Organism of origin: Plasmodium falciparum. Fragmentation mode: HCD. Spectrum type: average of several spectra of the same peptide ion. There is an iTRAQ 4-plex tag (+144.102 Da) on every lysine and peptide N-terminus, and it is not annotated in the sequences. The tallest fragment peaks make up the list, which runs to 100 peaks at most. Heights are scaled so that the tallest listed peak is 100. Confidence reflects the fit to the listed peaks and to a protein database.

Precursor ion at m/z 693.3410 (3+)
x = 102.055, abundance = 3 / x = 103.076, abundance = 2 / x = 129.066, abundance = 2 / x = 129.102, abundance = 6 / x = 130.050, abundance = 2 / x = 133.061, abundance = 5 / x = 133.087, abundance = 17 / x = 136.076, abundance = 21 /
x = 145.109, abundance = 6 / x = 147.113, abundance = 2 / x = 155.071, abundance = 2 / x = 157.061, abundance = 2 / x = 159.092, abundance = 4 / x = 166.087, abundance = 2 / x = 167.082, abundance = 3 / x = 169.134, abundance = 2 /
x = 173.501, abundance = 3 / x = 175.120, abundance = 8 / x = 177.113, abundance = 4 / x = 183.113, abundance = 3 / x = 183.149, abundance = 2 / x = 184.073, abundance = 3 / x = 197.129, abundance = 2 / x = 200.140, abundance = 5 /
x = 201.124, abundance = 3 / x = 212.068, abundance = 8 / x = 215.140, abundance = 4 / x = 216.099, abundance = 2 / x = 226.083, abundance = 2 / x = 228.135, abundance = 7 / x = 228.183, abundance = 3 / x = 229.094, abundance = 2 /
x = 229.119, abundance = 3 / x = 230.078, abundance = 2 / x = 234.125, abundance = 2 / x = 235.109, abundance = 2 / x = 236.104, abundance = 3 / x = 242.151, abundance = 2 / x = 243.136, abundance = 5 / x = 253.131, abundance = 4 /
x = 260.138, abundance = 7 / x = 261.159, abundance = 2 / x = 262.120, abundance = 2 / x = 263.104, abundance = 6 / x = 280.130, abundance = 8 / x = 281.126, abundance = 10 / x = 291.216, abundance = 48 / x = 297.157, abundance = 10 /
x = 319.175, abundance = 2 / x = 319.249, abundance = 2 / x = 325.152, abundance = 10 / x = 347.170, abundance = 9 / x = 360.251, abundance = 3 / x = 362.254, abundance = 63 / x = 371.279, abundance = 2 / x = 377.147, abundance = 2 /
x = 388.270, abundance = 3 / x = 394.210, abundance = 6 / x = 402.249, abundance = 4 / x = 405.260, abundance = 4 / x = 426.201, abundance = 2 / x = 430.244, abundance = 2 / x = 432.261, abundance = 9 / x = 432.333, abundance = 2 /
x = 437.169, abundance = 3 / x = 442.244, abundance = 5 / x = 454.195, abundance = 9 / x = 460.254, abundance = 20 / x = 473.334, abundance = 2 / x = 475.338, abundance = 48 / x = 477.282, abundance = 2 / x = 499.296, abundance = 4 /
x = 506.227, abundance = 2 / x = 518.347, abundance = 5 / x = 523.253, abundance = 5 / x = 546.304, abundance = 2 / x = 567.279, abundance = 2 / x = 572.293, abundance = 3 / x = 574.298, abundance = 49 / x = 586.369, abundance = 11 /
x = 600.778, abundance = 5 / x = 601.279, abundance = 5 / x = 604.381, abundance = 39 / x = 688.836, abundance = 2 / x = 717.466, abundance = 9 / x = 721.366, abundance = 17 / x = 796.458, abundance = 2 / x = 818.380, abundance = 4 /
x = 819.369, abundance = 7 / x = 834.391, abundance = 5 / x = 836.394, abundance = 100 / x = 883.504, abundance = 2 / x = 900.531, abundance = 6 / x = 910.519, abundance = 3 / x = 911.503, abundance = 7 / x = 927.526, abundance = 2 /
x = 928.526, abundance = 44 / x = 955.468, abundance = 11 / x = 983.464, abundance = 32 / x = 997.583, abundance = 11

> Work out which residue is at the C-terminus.
Lysine, i.e. K.

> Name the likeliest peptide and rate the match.
- DSLNFDFPS[Phospho]NLEIAK | near certain

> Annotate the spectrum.
291.216  y1 +K
362.254  y2 +A
475.338  y3 +I
604.381  y4 +E
717.466  y5 +L
260.138  b1 +D
347.170  b2 +S
460.254  b3 +L
574.298  b4 +N
721.366  b5 +F
836.394  b6 +D
983.464  b7 +F
586.369  y4-H2O
900.531  y7-H3PO4
997.583  y8-H3PO4
499.296  y8-H3PO4 2+
442.244  b3-H2O
818.380  b6-H2O
819.369  b6-NH3
319.175  a2
432.261  a3
546.304  a4
955.468  a7
183.113  internal-SL-H2O
200.140  internal-LN-CO
201.124  internal-SL
215.140  internal-LE-CO
228.135  internal-LN
234.125  internal-NF-CO
235.109  internal-FD-CO
243.136  internal-LE
262.120  internal-NF
263.104  internal-FD
377.147  internal-NFD
102.055  Imm-E
145.109  intact tag

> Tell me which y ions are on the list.
y1, y2, y3, y4 and y5.

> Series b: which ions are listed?
b1, b2, b3, b4, b5, b6 and b7.

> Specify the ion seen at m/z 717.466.
For m/z 717.466, the assignment is y5: the last 5 residues (LEIAK), charge 1+.